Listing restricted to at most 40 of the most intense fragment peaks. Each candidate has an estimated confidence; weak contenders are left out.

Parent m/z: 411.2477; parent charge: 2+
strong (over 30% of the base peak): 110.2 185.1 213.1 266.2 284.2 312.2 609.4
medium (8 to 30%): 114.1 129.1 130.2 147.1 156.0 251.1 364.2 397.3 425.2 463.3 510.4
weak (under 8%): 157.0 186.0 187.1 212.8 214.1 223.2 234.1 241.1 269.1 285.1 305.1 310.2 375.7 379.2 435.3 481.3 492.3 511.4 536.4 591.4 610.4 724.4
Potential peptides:
#1 [Delta:H(2)C(2)]-ADVLLHK	0.90
Modifications: an acetaldehyde adduct on the N-terminus
Calculated monoisotopic mass: 820.4807 Da
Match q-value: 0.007
Residues the ladder does not order: L5-H6
Annotated peaks: 110.2 = immonium H; 129.1 = y1-H2O; 147.1 = y1; 185.1 = a2; 213.1 = b2; 266.2 = y2-H2O; 284.2 = y2 or a3; 312.2 = b3; 379.2 = y3-H2O; 397.3 = y3; 425.2 = b4; 492.3 = y4-H2O; 510.4 = y4; 511.4 = y4 isotope; 591.4 = y5-H2O; 609.4 = y5; 610.4 = y5 isotope; 724.4 = y6

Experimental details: The sample was taken from Arabidopsis thaliana. Conditions of this sample: material: seedlings (2-week-old); extract: anti-GFP immunoprecipitate. The digesting enzyme was trypsin. Measured on Orbitrap Fusion. Fragments were measured at unit resolution, so match them within 0.5 m/z.